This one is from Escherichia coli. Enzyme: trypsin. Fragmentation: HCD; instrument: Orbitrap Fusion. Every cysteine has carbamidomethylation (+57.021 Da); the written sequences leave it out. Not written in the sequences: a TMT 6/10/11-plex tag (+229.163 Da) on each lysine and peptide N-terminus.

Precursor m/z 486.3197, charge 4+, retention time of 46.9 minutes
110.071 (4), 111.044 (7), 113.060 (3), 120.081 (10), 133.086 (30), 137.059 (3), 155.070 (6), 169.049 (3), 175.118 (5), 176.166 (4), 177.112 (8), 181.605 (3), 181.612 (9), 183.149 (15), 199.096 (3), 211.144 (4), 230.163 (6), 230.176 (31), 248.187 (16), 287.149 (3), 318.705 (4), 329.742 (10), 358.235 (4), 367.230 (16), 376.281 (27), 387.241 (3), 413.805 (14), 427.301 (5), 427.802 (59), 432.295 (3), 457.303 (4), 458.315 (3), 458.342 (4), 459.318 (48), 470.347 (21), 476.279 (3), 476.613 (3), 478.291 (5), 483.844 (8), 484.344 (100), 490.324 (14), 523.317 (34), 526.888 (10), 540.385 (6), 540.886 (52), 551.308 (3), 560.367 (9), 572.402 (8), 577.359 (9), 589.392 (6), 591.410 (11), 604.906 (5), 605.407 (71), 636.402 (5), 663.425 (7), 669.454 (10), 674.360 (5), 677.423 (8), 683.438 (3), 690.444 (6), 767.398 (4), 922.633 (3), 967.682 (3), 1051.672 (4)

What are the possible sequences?
AKPVLLEPIM[Oxidation]K
Match confidence: 99%
Other possibilities: none in contention

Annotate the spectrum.
y(3)++ (318.705); b(2)++ (329.742); y(4)++ (367.230); y(1) (376.281); b(4)++ (427.802); y(2)-CH4SO (459.318); b(5)++ (484.344); y(2) (523.317); b(6)++ (540.886); y(3)-CH4SO (572.402); b(7)++ (605.407); y(3) (636.402); y(4)-CH4SO (669.454); b(5) (967.682)

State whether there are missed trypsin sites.
No missed sites.

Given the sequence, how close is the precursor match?
Calc. m/z 486.3149, error +9.9 ppm.

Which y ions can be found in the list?
y1, y2, y3 and y4.

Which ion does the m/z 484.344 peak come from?
That's b(5)++ at m/z 484.344, in other words the first 5 residues (AKPVL), charge 2+.